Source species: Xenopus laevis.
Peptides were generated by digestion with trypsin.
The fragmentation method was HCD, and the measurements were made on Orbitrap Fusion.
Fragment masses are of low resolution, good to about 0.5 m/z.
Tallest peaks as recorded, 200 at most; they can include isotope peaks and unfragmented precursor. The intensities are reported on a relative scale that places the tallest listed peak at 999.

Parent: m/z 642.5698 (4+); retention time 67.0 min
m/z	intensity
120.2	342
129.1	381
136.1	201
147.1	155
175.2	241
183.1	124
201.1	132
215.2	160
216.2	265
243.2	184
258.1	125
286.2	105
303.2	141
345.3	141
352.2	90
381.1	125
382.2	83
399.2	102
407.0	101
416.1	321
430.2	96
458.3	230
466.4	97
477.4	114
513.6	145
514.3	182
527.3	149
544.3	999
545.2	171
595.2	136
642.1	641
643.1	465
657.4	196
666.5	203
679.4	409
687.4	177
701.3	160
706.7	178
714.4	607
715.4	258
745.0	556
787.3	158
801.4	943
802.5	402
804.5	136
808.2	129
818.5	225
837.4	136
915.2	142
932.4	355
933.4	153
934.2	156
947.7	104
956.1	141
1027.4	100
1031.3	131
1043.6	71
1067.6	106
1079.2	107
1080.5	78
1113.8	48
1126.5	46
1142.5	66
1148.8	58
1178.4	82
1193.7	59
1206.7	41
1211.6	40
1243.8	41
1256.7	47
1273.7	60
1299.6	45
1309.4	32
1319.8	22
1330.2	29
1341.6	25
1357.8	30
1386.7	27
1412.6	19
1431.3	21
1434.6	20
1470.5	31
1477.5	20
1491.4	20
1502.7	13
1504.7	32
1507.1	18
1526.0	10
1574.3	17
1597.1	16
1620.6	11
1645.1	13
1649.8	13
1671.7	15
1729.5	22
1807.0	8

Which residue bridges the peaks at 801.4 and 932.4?
For a gap of 131.0, the match is methionine (M), with residue mass 131.0.

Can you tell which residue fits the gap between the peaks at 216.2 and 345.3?
The gap amounts to 129.1; the matching residue is glutamate (E) at residue mass 129.0.

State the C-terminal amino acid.
R, arginine.

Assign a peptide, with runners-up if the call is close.
SKEIGGDVEKQADMFMSGIQLQR
Match probability: 99%
Also possible: none

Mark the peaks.
175.2 y1 +R
303.2 y2 +Q
416.1 y3 +L
544.3 y4 +Q
657.4 y5 +I
714.4 y6 +G
801.4 y7 +S
932.4 y8 +M
1027.4 y18++
216.2 b2 +SK
345.3 b3 +E
258.1 b5++ +IG
687.4 b7 +GD
1043.6 b10 +VEK
1357.8 b13 +QAD
679.4 b13++
745.0 b14++ +M
818.5 b15++ +F
956.1 b18++ +MSG
286.2 y2-NH3
399.2 y3-NH3
527.3 y4-NH3
1193.7 y10-NH3
1067.6 b20-H2O++
430.2 a4
458.3 b4 or b9++
120.2 Imm-F
545.2 y4 isotope
715.4 y6 isotope
802.5 y7 isotope
933.4 y8 isotope

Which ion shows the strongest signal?
m/z: 544.3 | Ion: y4 | Description: the last 4 residues (QLQR), charge 1+

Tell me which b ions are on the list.
b2, b3, b5, b7, b10, b13, b14, b15 and b18.

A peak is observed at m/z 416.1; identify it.
Identity of m/z 416.1: y3 - the last 3 residues (LQR), charge 1+.

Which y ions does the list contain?
y1, y2, y3, y4, y5, y6, y7, y8 and y18.